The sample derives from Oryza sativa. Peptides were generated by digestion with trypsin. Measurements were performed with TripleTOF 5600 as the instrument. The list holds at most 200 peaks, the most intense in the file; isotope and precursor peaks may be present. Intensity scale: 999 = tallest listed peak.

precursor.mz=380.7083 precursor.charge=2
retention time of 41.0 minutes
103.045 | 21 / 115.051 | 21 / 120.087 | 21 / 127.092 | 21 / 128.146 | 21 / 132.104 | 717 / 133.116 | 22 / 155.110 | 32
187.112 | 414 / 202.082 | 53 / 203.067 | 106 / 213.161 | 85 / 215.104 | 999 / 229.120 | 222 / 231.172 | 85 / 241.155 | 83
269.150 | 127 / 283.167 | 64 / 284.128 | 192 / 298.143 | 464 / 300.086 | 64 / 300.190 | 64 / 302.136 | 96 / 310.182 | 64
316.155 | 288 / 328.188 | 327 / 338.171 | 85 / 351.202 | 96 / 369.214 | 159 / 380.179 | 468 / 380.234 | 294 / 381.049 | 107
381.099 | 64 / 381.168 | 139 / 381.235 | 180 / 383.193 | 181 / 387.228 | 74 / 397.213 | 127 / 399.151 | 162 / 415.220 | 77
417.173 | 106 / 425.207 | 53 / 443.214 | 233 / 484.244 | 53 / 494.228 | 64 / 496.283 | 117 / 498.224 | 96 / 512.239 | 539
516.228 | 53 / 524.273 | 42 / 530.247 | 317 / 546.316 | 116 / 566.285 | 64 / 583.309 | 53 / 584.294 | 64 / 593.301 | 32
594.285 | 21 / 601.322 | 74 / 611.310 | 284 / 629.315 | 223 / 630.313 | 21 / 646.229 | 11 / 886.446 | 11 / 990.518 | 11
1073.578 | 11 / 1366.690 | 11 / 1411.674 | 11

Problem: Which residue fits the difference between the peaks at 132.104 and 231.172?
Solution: Gap 99.068: valine (V), residue mass 99.068.

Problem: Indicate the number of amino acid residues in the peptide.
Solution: 7 amino acid residues.

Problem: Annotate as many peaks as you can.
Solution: 132.10 (y1 +L), 231.17 (y2 +V), 546.32 (y5 +LDS), 215.10 (b2 +DV), 328.19 (b3 +L), 443.21 (b4 +D), 530.25 (b5 +S), 629.32 (b6 +V), 213.16 (y2-H2O), 415.22 (y4-H2O), 425.21 (b4-H2O), 512.24 (b5-H2O), 611.31 (b6-H2O), 187.11 (a2), 300.19 (a3), 601.32 (a6), 203.07 (internal-DS), 229.12 (internal-LD), 302.14 (internal-DSV), 630.31 (b6 isotope)

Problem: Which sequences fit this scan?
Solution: DVLDSVL [0.95]

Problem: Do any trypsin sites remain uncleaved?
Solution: Zero.

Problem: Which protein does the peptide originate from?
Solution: Dermcidin (DCD, P81605, Homo sapiens), residues 104 to 110.

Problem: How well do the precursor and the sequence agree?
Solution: m/z calculated: 380.7080. Resulting error: +0.8 ppm.